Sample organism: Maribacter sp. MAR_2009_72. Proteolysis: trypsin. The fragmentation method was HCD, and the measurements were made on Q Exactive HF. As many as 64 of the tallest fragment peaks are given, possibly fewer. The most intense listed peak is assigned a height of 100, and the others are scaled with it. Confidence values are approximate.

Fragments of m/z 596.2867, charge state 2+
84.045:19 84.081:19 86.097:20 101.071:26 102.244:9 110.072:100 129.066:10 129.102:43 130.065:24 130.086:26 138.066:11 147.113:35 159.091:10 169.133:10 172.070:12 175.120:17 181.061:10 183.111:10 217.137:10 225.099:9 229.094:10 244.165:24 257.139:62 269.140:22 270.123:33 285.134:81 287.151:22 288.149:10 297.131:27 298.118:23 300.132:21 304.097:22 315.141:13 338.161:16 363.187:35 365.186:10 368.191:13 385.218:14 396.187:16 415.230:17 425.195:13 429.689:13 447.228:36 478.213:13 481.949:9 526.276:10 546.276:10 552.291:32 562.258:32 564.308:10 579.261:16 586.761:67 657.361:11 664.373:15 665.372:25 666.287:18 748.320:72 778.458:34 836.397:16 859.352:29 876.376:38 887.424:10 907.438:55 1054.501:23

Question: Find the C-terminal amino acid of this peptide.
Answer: Residue: lysine (K).

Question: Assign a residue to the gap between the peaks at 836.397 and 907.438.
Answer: Spacing 71.041 -> alanine (A), residue mass 71.037.

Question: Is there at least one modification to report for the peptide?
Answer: Yes, as follows: deamidation on N8.

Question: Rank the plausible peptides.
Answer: HFAAVSTN[+0.9840]SEK - high, 99%

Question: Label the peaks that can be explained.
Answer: imm E-18 (84.045), imm K-17 (84.081), imm H (110.072), y1-18 (129.102), y1-17 (130.086), y1 (147.113), a2 (257.139), b2 (285.134), b3-18 (338.161), y3 (363.187), y4 (478.213), b5 (526.276), y5 (579.261), y6 (666.287), y8 (836.397), y9 (907.438), y10 (1054.501)

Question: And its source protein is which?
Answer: Glucose-6-phosphate isomerase (pgi, A0A1H4KFU8, Maribacter dokdonensis), residues 239 to 249.

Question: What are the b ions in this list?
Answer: b2 and b5.

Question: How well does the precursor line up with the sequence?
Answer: Theory gives m/z 596.2857; the error is then +1.7 ppm.

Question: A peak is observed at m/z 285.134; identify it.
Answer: m/z 285.134 is b2: the first 2 residues (HF), charge 1+.